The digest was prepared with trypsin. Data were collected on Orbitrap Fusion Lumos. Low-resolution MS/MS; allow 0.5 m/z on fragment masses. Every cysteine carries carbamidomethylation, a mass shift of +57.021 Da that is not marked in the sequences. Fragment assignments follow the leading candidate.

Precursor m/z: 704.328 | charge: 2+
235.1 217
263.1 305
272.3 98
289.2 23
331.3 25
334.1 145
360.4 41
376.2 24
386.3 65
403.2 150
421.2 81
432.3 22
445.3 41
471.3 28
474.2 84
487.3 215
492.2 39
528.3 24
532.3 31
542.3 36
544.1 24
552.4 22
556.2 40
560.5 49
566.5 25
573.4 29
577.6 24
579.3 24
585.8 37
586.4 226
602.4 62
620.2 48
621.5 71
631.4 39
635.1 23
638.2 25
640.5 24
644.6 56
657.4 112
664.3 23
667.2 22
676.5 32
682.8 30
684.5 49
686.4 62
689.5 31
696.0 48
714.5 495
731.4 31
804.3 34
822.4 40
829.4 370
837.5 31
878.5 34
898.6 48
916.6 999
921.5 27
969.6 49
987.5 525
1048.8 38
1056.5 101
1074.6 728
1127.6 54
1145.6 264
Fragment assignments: 272.3: y(2) +PR, 386.3: y(3) +N, 487.3: y(4) +T, 586.4: y(5) +V, 657.4: y(6) +A, 714.5: y(7) +G, 829.4: y(8) +D, 916.6: y(9) +S, 987.5: y(10) +A, 1074.6: y(11) +S, 1145.6: y(12) +A, 573.4: y(12)^2, 263.1: b(2) +DF, 334.1: b(3) +A, 421.2: b(4) +S, 492.2: b(5) +A, 579.3: b(6) +S, 822.4: b(9) +DGA, 921.5: b(10) +V, 640.5: y(6)-17, 898.6: y(9)-18, 1056.5: y(11)-18, 1127.6: y(12)-18, 403.2: b(4)-18, 474.2: b(5)-18, 804.3: b(9)-18, 235.1: a(2)
First choice: DFASASDGAVTNPR
Confidence: 99%
Molecular formula: C58H90N18O23 | Calculated mass: 1406.6426 Da | Intensity explained: 81% | Stretches of unproven order: D1-F2, P13-R14